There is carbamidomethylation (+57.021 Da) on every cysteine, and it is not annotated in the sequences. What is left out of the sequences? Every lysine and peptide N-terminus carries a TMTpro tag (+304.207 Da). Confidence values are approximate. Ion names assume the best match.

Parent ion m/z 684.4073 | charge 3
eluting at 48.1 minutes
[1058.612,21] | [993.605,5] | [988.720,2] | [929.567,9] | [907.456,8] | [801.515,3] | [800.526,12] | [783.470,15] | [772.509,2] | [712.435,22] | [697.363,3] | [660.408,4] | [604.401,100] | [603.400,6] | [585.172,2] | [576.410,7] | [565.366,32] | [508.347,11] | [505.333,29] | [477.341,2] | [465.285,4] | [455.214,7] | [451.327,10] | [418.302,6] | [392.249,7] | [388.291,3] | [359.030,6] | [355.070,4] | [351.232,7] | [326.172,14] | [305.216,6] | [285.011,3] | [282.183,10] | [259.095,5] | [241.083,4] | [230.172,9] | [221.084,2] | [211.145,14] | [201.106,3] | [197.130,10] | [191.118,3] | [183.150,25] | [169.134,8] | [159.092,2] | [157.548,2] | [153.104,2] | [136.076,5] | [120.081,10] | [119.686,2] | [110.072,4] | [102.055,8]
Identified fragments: 451.327 (y1 +K), 508.347 (y2 +G), 565.366 (y3 +G), 712.435 (y4 +F), 783.470 (y5 +A), 993.605 (y7 +PI), 392.249 (b1 +S), 505.333 (b2 +L), 604.401 (b3 +V), 800.526 (b5 +PV), 929.567 (b6 +E), 1058.612 (b7 +E), 477.341 (a2), 576.410 (a3), 169.134 (internal VP-CO), 183.150 (internal PI-CO), 197.130 (internal VP), 211.145 (internal PI), 241.083 (internal EE-H2O), 259.095 (internal EE), 282.183 (internal PIA), 326.172 (internal PVE), 455.214 (internal PVEE), 102.055 (imm. E), 120.081 (imm. F), 305.216 (tag ion)
Proposed peptide: SLVPVEEPIAFGGK (confidence 0.99)
Modified residues: only the fixed ones
Calculated mass: 2050.1960 Da
Precursor error: +2.0 ppm
Cleavages seen: 11 of 13
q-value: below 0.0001
Measured neutral mass: 2050.200 Da

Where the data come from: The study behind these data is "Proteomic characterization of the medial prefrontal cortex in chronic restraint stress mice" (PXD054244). Origin (species): Mus musculus. Enzymatic digestion was performed using trypsin. MS used: Orbitrap Fusion Lumos.